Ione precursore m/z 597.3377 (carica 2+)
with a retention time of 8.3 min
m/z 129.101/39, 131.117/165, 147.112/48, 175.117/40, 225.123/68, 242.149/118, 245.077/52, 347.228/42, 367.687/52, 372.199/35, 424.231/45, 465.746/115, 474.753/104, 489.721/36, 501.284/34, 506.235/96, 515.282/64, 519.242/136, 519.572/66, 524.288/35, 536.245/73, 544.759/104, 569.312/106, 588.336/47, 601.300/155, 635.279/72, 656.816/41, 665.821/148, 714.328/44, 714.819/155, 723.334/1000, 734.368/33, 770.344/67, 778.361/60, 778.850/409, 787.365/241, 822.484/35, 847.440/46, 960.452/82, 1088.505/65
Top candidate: SQRPGAHLTVK
How sure: 99%
Modified residues: none | Precursor error: -5.7 ppm | Explained intensity: 16% | Cleavages seen: 5 of 10 | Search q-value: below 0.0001 | Neutral mass: 1192.661 Da | Order taken from the database: S1-R3, P4-H7
Peak labels:
y1 +K 147.112
y3 +TV 347.228
y8 822.484
b3 +SQR 372.199
b7 734.368
b7++ 367.687
b8++ +L 424.231
b9++ +T 474.753
b10++ +V 524.288
y1-H2O 129.101
b9-H2O++ 465.746
b10-H2O++ 515.282
p-H2O++ 588.336

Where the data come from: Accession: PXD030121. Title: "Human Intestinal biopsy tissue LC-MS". The sample material stems from Homo sapiens. Sample conditions: material: colon biopsy tissue; clinical group: severe ulcerative colitis; treatment: none (no infliximab history). The proteins underwent trypsin digestion. Which instrument and fragmentation? Orbitrap Exploris 480 and HCD.